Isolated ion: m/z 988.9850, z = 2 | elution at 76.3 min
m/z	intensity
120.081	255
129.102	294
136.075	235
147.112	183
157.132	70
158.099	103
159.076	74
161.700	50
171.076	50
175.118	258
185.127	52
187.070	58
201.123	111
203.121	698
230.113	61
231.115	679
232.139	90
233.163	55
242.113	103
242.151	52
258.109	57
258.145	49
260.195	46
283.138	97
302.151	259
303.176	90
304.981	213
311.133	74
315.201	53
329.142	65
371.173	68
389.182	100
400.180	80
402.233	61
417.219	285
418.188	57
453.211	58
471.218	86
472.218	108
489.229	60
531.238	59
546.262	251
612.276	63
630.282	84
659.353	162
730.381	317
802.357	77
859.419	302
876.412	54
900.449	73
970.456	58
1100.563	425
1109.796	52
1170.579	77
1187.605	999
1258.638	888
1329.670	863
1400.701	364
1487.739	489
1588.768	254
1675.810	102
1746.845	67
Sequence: MVASTSAAASLQEALENAGR, probability 99%
Formula: C80H137N25O31S | Theoretical neutral mass: 1975.9633 Da | Mass error: -4.0 ppm | Cleavages seen: 17 of 19 | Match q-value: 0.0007 | Source protein: Nuclear pore complex protein Nup155 (Nup155, Q99P88) | Neutral mass: 1975.955 Da
Peak assignments:
1187.605  y(11)
1258.638  y(12)
1329.670  y(13)
203.121  a(2)
231.115  b(2)
1487.739  y(15)
1100.563  y(10)
1400.701  y(14)
730.381  y(7)
859.419  y(8)
417.219  y(4)
302.151  b(3)
175.118  y(1)
1588.768  y(16)
546.262  y(5)
659.353  y(6)
201.123  SL internal
472.218  b(5)-H2O
1675.810  y(17)
389.182  b(4)
303.176  y(3)
232.139  y(2)
630.282  b(7)-H2O
1170.579  y(11)-NH3
159.076  AS internal
311.133  QEA-H2O internal
157.132  AL-CO internal
371.173  b(4)-H2O
1746.845  y(18)
329.142  QEA internal
230.113  SAA internal
970.456  y(9)-NH3
258.109  QE internal
185.127  AL internal
242.151  LQ internal
258.145  VAS internal

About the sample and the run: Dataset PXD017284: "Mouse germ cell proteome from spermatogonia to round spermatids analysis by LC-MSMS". The origin of the sample is Mus musculus. Lysis in urea/thiourea/SDS buffer, DTT reduction, IAM alkylation, trypsin digestion; high-pH reversed-phase fractionation into five fractions; Ultimate 3000 nanoLC with Q Exactive HF data-dependent MS/MS. The sample: material: male germ cells; fraction: fraction 3. Cleavage enzyme: trypsin. Data were collected with HCD fragmentation on Q Exactive HF.